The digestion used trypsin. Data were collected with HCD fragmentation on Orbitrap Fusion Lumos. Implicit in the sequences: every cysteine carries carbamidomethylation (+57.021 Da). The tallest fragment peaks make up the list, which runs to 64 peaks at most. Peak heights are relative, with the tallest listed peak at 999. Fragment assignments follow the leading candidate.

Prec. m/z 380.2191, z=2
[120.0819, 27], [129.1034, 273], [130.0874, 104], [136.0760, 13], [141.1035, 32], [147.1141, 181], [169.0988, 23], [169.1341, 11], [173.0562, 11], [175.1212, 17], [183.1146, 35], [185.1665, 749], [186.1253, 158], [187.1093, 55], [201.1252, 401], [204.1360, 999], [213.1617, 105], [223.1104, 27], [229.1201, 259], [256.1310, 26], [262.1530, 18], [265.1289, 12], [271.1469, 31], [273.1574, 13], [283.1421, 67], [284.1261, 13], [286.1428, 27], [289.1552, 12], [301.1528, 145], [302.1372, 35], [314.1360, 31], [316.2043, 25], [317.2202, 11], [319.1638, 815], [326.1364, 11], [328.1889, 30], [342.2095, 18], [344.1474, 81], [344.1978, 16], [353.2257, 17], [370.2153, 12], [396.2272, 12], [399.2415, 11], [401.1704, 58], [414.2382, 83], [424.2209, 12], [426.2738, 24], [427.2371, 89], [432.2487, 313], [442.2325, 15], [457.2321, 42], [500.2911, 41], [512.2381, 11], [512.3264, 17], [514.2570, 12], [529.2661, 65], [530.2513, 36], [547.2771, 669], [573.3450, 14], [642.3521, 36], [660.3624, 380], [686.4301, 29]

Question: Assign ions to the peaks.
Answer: 204.1360 y2 | 319.1638 y3 | 185.1665 a2 | 547.2771 y5 | 201.1252 internal-LD-CO | 660.3624 y6 | 432.2487 y4 | 129.1034 y1-H2O | 229.1201 internal-LD | 147.1141 y1 | 186.1253 y2-H2O | 301.1528 y3-H2O | 213.1617 b2 | 130.0874 y1-NH3 | 414.2382 y4-H2O | 344.1474 internal-DID | 529.2661 y5-H2O | 401.1704 internal-DIDG | 187.1093 y2-NH3 | 457.2321 internal-LDID | 530.2513 y5-NH3 | 642.3521 y6-H2O | 302.1372 y3-NH3 | 328.1889 b3 | 286.1428 internal-IDG | 173.0562 internal-DG

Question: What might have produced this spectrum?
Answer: VLDIDGK 0.99